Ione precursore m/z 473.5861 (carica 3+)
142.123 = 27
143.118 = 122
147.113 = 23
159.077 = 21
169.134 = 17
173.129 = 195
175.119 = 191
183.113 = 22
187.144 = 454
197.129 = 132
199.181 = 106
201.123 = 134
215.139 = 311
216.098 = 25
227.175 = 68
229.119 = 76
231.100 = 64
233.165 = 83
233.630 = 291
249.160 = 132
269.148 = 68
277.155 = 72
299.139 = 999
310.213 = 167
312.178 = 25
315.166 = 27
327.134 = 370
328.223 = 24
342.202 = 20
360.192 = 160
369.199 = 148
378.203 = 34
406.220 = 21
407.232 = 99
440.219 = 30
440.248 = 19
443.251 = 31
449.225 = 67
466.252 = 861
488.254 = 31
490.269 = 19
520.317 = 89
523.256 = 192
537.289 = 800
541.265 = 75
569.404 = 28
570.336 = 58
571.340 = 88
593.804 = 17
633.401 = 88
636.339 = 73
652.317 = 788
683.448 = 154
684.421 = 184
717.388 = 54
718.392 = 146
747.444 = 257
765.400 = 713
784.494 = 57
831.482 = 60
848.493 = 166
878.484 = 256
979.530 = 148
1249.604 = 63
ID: YYITIIDAPGHR
Assignment confidence: high, 99%
Next best: none
Modifications: none | Calculated mass: 1417.7354 Da | Matched intensity: 78% | Source protein: Elongation factor 1-alpha 2 (Eef1a2, P62631) | Location: 85-96 | Neutral mass: 1417.736 Da
Assignments: 175.12 -> y1+ +R | 312.18 -> y2+ +H | 369.20 -> y3+ +G | 466.25 -> y4+ +P | 233.63 -> y4++ | 537.29 -> y5+ +A | 269.15 -> y5++ | 652.32 -> y6+ +D | 765.40 -> y7+ +I | 878.48 -> y8+ +I | 979.53 -> y9+ +T | 490.27 -> y9++ | 327.13 -> b2+ +YY | 440.22 -> b3+ +I | 541.27 -> b4+ +T | 449.23 -> y4-NH3+ | 523.26 -> b4-H2O+ | 636.34 -> b5-H2O+ | 299.14 -> a2+ | 187.14 -> IT-CO internal | 197.13 -> IT-H2O internal | 199.18 -> II-CO internal | 201.12 -> ID-CO internal | 215.14 -> IT internal | 227.18 -> II internal | 229.12 -> ID internal | 249.16 -> YI-CO internal | 277.16 -> YI internal | 310.21 -> ITI-H2O internal | 328.22 -> ITI internal | 342.20 -> IID internal | 360.19 -> YIT-H2O internal | 378.20 -> YIT internal | 443.25 -> TIID internal

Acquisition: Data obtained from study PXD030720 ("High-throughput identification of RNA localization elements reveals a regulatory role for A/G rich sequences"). The biological source of the sample is Mus musculus. Proteolytic enzyme: trypsin. The spectra were recorded on Q Exactive HF. Fragment m/z values are singly charged equivalents where a charge could be assigned, and as recorded otherwise.